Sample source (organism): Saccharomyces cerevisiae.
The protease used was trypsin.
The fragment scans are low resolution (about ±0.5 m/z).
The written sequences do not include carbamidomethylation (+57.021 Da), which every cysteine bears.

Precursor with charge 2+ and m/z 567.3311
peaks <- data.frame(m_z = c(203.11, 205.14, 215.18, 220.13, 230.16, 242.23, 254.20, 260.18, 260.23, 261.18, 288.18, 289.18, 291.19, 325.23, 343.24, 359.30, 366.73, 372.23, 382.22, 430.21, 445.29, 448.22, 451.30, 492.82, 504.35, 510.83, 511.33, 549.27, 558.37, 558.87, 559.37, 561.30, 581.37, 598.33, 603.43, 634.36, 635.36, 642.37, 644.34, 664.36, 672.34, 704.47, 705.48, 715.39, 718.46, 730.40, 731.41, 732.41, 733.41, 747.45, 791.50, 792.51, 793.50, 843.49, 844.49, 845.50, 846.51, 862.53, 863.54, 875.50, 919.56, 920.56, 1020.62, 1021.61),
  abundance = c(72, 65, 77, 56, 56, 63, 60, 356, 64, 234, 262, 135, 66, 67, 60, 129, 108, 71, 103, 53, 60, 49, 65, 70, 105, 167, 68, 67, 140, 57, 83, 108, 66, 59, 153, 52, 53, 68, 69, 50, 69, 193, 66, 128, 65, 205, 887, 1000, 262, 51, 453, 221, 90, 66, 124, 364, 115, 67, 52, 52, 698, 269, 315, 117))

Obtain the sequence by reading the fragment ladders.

Precursor m/z = 567.3311, charge = 2+, neutral mass = 1132.648 Da.

Starting from water plus a proton (19.018), the y series reads from the C-terminus:
y2 260.18: +241.16 = perhaps K/Q + L/I (order unknown)
y3 359.30: +99.12 = V
y5 603.43: +244.13 = perhaps D + E, or F + P, or L/I + M, or M(+15.99) + P (order unknown)
y6 704.47: +101.04 = T
y7 791.50: +87.03 = S
y8 862.53: +71.03 = A
y9 919.56: +57.03 = G
y10 1020.62: +101.06 = T
Remainder from the last y ion to MH+: 113.03 = L/I

b series, read from the N-terminus, starting from a proton (1.007):
b2 215.18: +214.17 = perhaps D + V, or L/I + T (order unknown)
b? 343.24: +128.06 = perhaps K/Q, or A + G (order unknown)
b? 430.21: +86.97 = S

The steps fix LTGAST(244.13 Da)V(241.16 Da), where a mass stands for residues that they leave open. Mass does not tell L from I, so L stands for either.

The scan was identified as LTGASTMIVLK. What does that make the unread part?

244.13 = MI (calculated 244.125)
241.16 = LK (calculated 241.179)
Total: 1132.653 Da calculated, 1132.648 Da from the precursor.

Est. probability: 0.99
Labelled peaks: 215.18 b2 | 242.23 y2-H2O | 254.20 b3-H2O | 260.18 y2 | 325.23 b4-H2O | 343.24 b4 | 359.30 y3 | 430.21 b5 | 510.83 y10++ | 558.37 precursor-H2O++ | 603.43 y5 | 634.36 a7 | 644.34 b7-H2O | 704.47 y6 | 705.48 y6 13C | 747.45 a8 | 791.50 y7 | 792.51 y7 13C | 844.49 y8-H2O | 845.50 y8-NH3 | 846.51 y8-NH3 13C | 862.53 y8 | 919.56 y9 | 920.56 y9 13C | 1020.62 y10 | 1021.61 y10 13C